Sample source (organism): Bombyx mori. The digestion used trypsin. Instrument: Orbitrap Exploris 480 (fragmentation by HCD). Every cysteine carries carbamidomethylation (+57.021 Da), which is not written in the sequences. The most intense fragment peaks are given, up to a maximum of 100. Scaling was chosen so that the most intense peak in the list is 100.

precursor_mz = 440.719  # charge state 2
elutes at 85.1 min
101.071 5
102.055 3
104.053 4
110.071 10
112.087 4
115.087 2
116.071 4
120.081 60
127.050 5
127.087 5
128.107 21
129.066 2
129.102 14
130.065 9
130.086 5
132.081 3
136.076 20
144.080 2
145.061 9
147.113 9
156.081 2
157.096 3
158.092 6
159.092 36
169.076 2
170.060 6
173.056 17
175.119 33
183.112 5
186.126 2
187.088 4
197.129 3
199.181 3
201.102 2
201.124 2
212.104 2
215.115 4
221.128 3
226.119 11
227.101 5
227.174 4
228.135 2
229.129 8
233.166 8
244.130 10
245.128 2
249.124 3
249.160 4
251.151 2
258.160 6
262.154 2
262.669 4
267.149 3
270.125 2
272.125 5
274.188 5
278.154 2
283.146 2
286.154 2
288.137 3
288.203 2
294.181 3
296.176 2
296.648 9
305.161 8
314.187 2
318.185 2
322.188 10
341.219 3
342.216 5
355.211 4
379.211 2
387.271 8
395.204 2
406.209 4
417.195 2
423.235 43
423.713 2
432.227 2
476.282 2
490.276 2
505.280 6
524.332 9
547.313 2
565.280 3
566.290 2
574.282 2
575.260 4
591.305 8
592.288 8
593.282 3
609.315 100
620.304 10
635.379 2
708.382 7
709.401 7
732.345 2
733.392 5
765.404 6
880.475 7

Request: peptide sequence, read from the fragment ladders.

Precursor m/z 440.719, charge 2+, neutral mass 879.423 Da.

Start at 19.018 (water plus a proton) and follow the y series from the C-terminus:
y1 175.119: +156.101 = R
y2 322.188: +147.069 = F
y3 423.235: +101.047 = T
y4 609.315: +186.080 = W
y5 708.382: +99.067 = V
y6 765.404: +57.022 = G
From the final y ion to the full peptide (MH+): 115.03 = a gap consistent with D

b ions read from the N-terminal end; the starting point is a proton (1.007):
b2 173.056: +172.049 = a gap, perhaps D + G
b3 272.125: +99.069 = V

That gives [115.03]GVWTFR; these steps do not settle the rest.

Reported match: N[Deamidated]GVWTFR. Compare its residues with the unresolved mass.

- N[Deamidated]: calculated 115.027, observed 115.03
Total: 879.424 Da calculated, 879.423 Da from the precursor.

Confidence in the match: 99%
Interpreted peaks:
  175.119 y1
  322.188 y2
  423.235 y3
  609.315 y4
  305.161 y4++
  708.382 y5
  765.404 y6
  173.056 b2
  272.125 b3
  158.092 y1-NH3
  406.209 y3-NH3
  591.305 y4-H2O
  592.288 y4-NH3
  296.648 y4-NH3++
  145.061 a2
  244.130 a3
  129.102 int. GV-CO
  157.096 int. GV
  221.128 int. TF-CO
  249.124 int. TF
  258.160 int. VW-CO
  270.125 int. WT-H2O
  286.154 int. VW
  288.137 int. WT
  112.087 imm R-NH3
  120.081 imm F
  159.092 imm W